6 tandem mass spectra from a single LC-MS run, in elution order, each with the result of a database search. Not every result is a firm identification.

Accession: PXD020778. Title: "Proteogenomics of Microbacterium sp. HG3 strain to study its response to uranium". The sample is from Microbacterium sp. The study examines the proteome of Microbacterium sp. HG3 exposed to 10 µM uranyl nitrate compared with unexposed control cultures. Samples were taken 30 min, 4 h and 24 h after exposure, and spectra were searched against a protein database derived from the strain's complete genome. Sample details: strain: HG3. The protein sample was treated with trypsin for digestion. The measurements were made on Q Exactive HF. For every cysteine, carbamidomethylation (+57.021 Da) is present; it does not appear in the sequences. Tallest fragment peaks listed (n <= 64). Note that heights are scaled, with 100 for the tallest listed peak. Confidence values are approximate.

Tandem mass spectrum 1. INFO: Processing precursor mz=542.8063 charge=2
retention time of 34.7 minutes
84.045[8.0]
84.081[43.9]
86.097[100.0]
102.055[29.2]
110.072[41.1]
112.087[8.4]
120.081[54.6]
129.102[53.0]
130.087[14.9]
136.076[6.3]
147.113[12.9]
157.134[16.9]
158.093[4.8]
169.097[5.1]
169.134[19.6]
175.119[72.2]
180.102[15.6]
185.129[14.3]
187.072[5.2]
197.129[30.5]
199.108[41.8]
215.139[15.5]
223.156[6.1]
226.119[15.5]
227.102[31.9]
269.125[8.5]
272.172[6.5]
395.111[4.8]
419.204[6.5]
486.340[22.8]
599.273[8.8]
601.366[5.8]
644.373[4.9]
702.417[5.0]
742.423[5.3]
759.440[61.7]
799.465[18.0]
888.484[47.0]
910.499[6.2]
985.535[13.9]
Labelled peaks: 175.119 y1; 486.340 y4; 601.366 y5; 702.417 y6; 759.440 y7; 888.484 y8; 985.535 y9; 197.129 b2; 599.273 b6; 910.499 b9; 158.093 y1-NH3; 742.423 y7-NH3; 169.134 a2; 187.072 internal-EG; 199.108 internal-PE-CO; 227.102 internal-PE; 84.045 imm. E-H2O; 86.097 imm. L/I; 102.055 imm. E; 112.087 imm. R-NH3
Plausible peptides:
1. VPEGTDVVIR [very strong]
Mods: none
Protein match: Ribonuclease P protein component (rnpA, A0ACD4B6C7)
Order taken from the database: V7-I9

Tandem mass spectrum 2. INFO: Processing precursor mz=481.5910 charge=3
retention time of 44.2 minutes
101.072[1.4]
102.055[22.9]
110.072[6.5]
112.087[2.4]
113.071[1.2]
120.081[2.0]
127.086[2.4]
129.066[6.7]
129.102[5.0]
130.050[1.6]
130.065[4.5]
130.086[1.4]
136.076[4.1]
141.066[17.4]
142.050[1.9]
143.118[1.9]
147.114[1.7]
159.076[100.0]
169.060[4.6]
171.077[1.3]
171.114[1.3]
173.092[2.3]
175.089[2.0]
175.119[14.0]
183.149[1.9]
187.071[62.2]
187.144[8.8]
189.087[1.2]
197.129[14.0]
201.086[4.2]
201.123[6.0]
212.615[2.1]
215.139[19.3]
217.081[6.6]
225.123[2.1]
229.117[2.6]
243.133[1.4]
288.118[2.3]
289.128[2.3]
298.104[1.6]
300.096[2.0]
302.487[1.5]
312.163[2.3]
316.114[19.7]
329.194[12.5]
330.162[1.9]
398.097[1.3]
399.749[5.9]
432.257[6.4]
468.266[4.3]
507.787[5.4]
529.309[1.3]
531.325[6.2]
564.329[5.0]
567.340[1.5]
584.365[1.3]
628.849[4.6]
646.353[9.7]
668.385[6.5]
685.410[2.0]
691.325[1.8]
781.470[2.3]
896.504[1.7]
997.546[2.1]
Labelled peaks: 175.119 y1; 329.194 y3; 584.365 y5; 685.410 y6; 399.749 y7^2; 507.787 y9^2; 564.329 y10^2; 628.849 y11^2; 187.071 b2; 316.114 b3; 312.163 y3-NH3; 468.266 y4-NH3; 567.340 y5-NH3; 668.385 y6-NH3; 781.470 y7-NH3; 997.546 y9-NH3; 169.060 b2-H2O; 298.104 b3-H2O; 159.076 a2; 288.118 a3; 173.092 internal-AE-CO; 187.144 internal-IT-CO; 189.087 internal-TD-CO; 197.129 internal-IT-H2O; 201.086 internal-AE; 201.123 internal-TV; 215.139 internal-IT; 217.081 internal-TD; 225.123 internal-EI-H2O; 229.117 internal-DL; 243.133 internal-EI; 102.055 imm. E; 112.087 imm. R-NH3
Plausible peptides:
1. DAEITDLTVRPGR [very strong]
Mods: none
Order taken from the database: D1-A2, T5-D6, V9-R10, P11-G12

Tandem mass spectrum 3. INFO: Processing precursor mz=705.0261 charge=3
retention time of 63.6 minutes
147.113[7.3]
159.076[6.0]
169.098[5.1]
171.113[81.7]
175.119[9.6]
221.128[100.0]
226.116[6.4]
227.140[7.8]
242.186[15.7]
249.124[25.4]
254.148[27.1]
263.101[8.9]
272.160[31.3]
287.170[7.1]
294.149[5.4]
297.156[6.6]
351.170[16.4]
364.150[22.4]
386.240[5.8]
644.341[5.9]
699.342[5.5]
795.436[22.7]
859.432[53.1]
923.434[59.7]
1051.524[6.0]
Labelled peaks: 147.113 y1; 294.149 y2; 351.170 y3; 923.434 y9; 1051.524 y10; 171.113 b2; 272.160 b3; 644.341 b13^2; 287.170 y3-CH4SO; 386.240 y4-CH4SO; 859.432 y9-CH4SO; 254.148 b3-H2O; 699.342 precursor-NH3^3; 159.076 internal-TG; 169.098 internal-PA; 221.128 internal-TF-CO; 242.186 internal-LK; 249.124 internal-TF; 263.101 internal-FD; 364.150 internal-TFD
Plausible peptides:
1. GITFDTGGLSLKPAASM[+15.9949]VGM[+15.9949]K [strong]
Mods: oxidation on M17 and oxidation on M20
Order taken from the database: G1-I2, F4-L11, A14-V18

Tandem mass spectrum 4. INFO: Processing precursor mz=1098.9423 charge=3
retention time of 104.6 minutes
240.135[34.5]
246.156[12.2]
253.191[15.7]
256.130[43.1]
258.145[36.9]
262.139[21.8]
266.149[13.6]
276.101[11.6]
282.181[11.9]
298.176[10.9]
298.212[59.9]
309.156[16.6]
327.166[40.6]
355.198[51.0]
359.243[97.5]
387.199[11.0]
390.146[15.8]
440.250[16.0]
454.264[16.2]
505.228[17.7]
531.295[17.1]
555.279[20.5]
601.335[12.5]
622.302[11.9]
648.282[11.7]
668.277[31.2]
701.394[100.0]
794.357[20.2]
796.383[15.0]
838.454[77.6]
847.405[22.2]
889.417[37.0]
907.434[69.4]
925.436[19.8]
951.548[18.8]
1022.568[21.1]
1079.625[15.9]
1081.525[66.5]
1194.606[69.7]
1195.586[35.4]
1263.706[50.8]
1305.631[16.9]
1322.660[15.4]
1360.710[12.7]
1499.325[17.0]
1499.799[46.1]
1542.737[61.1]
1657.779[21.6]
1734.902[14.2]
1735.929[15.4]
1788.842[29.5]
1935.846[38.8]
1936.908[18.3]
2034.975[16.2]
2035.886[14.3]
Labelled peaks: 246.156 y2; 359.243 y3; 531.295 y5; 266.149 y5^2; 701.394 y7; 838.454 y8; 951.548 y9; 1022.568 y10; 1263.706 y12; 1734.902 y17; 1499.325 y30^2; 298.212 b3; 1360.710 y13-H2O; 256.130 internal-PAS; 282.181 internal-LPA; 327.166 internal-PASA; 440.250 internal-PASAI; 555.279 internal-PASAID
Plausible peptides:
1. ALLPASAIDIAALRPSEGGLDLQAIHGIGDIAR [strong]
Mods: none
Order taken from the database: A1-L3, P4-S16, E17-D21, L22-Q23, G27-I28, G29-D30, A32-R33
Further peaks fit a co-eluting peptide: VGTFGGM[+15.9949]QIPSVAVFMDGYQLGVEKYNEDK, 3+, precursor 1099.19. Ions: 258.145 b3; 262.139 y2; 505.228 y4; 796.383 y6; 907.434 b9; 1194.606 y10; 1322.660 y11; 1542.737 y13; 1657.779 y14

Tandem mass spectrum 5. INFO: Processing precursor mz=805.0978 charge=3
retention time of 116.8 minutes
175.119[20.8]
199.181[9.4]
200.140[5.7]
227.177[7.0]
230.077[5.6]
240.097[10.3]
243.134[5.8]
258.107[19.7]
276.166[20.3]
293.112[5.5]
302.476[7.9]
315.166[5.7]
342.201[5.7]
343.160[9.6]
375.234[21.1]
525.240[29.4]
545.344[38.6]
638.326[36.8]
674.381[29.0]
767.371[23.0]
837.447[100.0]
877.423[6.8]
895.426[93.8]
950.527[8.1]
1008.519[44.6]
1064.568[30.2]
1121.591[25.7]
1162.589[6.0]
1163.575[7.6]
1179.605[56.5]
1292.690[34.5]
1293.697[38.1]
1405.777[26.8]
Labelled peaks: 175.119 y1; 276.166 y2; 375.234 y3; 545.344 y5; 674.381 y6; 837.447 y7; 950.527 y8; 1064.568 y9; 1179.605 y10; 1292.690 y11; 1405.777 y12; 525.240 b6; 638.326 b7; 767.371 b8; 895.426 b9; 1008.519 b10; 1121.591 b11; 1162.589 y10-NH3; 877.423 b9-H2O; 199.181 internal-IL-CO; 227.177 internal-IL; 230.077 internal-DN; 240.097 internal-EQ-H2O; 243.134 internal-LE; 258.107 internal-EQ; 293.112 internal-YE; 342.201 internal-LID; 343.160 internal-IDN; 1293.697 y11 isotope
Plausible peptides:
1. HTSGAALEQILIDNIYEGLVTR [moderate]
2. HTSGAAIEQILIDNIYEGLVTR [very weak]
The I/L forms fit the peaks equally well.

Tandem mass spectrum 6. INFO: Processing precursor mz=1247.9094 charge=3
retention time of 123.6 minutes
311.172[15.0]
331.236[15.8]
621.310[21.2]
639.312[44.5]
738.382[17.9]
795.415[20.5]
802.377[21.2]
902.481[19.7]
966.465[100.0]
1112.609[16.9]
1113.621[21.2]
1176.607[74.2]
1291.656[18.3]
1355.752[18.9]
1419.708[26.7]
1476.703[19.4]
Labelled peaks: 331.236 y3; 738.382 y6; 795.415 y7; 966.465 y9; 1176.607 y11; 1419.708 y13; 1476.703 y14; 639.312 b6; 802.377 b7; 1112.609 y11-CH4SO; 621.310 b6-H2O; 1113.621 y11-CH4SO isotope
Plausible peptides:
1. LGYSAFYPLPDVAFEDM[+15.9949]DAFGENPIGNGPYM[+15.9949]LAK [strong]
Mods: oxidation on M17 and oxidation on M31
Protein match: ABC transporter substrate-binding protein (MLI01_17770, A0A4Y4B843)
Order taken from the database: L1-F6, P8-F20, E22-N23, P24-I25, G26-N27, P29-M31, L32-K34